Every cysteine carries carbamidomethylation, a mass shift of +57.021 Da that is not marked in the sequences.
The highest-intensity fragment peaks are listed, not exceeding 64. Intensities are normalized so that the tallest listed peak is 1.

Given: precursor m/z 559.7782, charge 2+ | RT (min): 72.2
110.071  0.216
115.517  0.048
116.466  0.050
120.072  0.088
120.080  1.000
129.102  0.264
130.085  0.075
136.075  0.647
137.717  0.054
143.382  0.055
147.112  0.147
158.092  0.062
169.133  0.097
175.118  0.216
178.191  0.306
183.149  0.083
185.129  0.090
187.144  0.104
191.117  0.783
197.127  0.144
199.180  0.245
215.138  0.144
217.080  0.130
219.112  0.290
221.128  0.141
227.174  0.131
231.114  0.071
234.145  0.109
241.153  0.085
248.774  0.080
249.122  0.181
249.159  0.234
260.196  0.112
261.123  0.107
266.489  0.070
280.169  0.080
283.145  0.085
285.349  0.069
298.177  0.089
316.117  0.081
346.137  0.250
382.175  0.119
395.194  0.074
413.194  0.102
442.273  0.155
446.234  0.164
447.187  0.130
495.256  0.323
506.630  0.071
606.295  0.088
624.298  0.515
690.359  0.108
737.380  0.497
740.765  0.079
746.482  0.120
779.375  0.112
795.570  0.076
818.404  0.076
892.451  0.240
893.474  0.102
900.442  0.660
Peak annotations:
- y1, 147.112
- y2, 234.145
- y7, 737.380
- y8, 900.442
- b2, 219.112
- b3, 382.175
- b4, 495.256
- b5, 624.298
- y1-H2O, 129.102
- y1-NH3, 130.085
- b5-H2O, 606.295
- a2, 191.117
- Imm-F, 120.080
- Imm-Y, 136.075
Call: AFYLEGGFSK
Posterior probability: 99%
Molecular formula: C54H75N11O15; Calculated mass: 1117.5444 Da; Matched intensity: 50%; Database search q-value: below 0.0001; Protein: Dual specificity protein phosphatase 6 (DUSP6, Q16828); Protein positions: 129-138; Order not fixed by the main ion series: A1-F2, G6-F8

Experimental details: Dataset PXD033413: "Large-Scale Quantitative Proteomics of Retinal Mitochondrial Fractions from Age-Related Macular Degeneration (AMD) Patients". The analysed material came from Homo sapiens. Cleavage enzyme: trypsin. Acquisition was done on Orbitrap Fusion Lumos.